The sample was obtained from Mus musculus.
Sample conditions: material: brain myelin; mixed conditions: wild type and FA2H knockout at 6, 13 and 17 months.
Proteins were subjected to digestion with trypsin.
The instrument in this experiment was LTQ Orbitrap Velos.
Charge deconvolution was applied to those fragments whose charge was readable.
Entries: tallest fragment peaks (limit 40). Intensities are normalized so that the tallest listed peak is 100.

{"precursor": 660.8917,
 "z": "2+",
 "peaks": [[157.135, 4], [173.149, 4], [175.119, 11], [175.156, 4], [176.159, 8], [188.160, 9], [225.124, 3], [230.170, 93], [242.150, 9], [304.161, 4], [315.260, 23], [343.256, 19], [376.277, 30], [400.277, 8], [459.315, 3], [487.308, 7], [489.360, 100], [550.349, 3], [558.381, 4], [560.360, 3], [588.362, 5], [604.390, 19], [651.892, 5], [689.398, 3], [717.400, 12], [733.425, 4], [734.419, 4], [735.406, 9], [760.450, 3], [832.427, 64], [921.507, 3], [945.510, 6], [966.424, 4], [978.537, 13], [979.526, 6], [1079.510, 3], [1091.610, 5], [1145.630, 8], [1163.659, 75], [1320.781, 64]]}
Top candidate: (tmt)-IGSTEN(deam)LK(tmt) (firm, 99%)
PTMs: a TMT 6/10/11-plex tag on the N-terminus, deamidation on N6 and a TMT 6/10/11-plex tag on K8; Elemental formula: C52[13C]8H103N11[15N]2O19; Error: -1.0 ppm; Share of listed intensity explained: 72%; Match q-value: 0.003; Protein: Microtubule-associated protein tau (Mapt, P10637); Protein positions: 552-559; Protein's organism: Mus musculus
Ions assigned:
tag ion: 230.170
a1: 315.260
b1: 343.256
y1: 376.277
b2: 400.277
a3: 459.315
b3: 487.308
y2: 489.360
a4: 560.360
b4: 588.362
y3: 604.390
prec-H2O^2+: 651.892
b5: 717.400
y4: 733.425
b6: 832.427
y6: 921.507
b7: 945.510
y7: 978.537
prec: 1320.781